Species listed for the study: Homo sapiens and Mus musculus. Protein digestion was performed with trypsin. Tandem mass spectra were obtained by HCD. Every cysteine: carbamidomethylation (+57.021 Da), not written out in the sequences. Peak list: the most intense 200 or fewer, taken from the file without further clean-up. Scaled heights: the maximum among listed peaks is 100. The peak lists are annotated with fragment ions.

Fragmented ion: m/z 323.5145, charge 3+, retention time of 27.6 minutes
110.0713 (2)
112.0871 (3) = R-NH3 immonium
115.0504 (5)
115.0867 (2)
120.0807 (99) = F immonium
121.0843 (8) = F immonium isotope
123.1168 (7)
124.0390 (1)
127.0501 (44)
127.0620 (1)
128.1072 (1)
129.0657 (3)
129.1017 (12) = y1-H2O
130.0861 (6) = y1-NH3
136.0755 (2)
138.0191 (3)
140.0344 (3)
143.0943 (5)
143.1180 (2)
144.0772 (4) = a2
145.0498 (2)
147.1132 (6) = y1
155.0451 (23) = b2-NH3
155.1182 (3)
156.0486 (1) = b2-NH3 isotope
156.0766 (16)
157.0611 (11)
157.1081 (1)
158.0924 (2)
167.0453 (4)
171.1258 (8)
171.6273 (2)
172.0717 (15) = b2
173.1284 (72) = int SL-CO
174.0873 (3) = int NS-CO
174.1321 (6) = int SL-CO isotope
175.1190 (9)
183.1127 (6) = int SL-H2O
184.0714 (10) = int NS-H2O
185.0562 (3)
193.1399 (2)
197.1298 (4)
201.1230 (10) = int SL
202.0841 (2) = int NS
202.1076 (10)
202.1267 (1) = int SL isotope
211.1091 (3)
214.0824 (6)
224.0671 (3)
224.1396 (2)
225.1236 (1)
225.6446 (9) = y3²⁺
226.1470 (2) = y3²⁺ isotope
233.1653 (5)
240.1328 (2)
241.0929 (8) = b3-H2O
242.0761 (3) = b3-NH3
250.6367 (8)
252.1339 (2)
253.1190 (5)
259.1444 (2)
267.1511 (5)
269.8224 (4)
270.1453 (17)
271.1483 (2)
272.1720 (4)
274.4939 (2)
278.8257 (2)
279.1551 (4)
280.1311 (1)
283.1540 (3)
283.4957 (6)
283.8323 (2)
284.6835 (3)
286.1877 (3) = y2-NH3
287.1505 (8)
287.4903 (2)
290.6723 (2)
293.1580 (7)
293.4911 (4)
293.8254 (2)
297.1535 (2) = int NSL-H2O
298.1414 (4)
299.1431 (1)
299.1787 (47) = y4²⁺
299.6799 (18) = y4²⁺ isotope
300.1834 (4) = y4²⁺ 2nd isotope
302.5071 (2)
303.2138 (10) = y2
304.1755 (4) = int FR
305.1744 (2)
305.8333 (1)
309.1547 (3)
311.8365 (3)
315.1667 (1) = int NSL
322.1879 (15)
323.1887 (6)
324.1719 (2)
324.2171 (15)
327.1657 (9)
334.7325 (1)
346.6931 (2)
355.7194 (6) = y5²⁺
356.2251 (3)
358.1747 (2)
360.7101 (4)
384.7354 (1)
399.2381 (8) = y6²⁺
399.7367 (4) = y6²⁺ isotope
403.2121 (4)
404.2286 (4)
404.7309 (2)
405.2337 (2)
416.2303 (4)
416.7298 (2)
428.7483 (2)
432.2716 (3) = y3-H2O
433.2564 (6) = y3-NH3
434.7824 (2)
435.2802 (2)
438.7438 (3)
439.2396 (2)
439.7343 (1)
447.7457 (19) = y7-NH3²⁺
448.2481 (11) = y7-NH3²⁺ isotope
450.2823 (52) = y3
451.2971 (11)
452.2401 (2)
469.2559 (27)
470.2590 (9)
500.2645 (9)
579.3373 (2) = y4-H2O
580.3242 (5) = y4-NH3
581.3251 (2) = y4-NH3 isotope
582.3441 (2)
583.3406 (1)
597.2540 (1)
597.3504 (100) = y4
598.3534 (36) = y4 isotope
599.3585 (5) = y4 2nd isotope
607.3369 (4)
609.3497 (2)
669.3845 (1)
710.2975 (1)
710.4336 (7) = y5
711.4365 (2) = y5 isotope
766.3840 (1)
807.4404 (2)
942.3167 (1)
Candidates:
- GNSLFFRK, 0.99
Modifications: none
Formula: C45H69N13O11
Precursor error: -2.3 ppm
Bond coverage: 6 of 7
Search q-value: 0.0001
Measured neutral mass: 967.522 Da
Order not fixed by the main ion series: G1-N2